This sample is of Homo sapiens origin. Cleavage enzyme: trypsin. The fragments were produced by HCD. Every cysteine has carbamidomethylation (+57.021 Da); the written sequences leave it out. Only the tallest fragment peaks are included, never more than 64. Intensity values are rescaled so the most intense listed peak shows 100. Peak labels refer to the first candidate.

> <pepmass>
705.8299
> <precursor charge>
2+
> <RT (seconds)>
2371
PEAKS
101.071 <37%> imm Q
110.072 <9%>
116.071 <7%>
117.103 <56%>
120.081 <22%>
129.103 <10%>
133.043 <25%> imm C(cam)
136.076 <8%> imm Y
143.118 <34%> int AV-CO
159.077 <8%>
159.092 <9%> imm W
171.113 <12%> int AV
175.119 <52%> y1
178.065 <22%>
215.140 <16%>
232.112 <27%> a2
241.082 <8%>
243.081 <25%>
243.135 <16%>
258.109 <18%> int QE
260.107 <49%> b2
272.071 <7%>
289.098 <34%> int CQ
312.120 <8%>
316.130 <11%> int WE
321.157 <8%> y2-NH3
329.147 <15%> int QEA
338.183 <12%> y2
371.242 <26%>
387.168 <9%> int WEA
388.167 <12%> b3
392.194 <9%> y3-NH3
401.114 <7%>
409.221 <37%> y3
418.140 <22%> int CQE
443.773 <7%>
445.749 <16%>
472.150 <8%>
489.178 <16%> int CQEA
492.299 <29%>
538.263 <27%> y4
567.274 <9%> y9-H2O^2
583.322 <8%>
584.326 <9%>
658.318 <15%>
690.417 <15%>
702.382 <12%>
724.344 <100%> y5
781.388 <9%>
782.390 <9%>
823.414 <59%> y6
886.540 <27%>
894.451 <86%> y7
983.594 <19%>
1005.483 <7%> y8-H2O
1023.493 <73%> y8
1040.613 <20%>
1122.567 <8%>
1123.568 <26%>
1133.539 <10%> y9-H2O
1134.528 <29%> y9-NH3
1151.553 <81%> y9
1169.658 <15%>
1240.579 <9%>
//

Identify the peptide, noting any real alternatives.
VCQEAVWEAYR
Estimated confidence: very likely, 90%

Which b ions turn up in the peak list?
b2 and b3.

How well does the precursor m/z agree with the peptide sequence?
theoretical_mz=705.8272; error=+3.9 ppm.

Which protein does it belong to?
Interphotoreceptor matrix proteoglycan 1 (IMPG1, Q17R60), residues 101 to 111.